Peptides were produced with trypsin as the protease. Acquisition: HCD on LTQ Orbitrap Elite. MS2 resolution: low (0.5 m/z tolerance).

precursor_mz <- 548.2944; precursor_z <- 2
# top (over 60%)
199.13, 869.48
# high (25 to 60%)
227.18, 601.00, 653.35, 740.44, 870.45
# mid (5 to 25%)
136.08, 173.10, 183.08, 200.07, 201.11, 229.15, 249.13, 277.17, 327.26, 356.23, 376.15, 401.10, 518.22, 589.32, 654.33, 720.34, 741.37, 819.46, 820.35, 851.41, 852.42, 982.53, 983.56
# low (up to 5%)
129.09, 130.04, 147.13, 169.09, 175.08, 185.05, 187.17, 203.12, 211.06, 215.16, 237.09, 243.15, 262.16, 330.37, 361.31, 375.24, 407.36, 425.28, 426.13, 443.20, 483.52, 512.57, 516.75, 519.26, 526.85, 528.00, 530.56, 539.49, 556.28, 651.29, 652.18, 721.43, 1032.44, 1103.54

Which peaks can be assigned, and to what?
869.48 y7 | 199.13 a2 | 870.45 y7 iso1 | 740.44 y6 | 653.35 y5 | 227.18 b2 | 741.37 y6 iso1 | 327.26 y5^2 | 982.53 y8 | 136.08 Y immonium | 851.41 y7-H2O | 356.23 b3 | 654.33 y5 iso1 | 376.15 y3-NH3 | 983.56 y8 iso1 | 229.15 y2-NH3 | 175.08 y1 | 375.24 y3-H2O | 443.20 b4 | 425.28 b4-H2O | 556.28 y4

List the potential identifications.
1) LIESPYFAR (0.99)

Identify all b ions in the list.
b2, b3 and b4.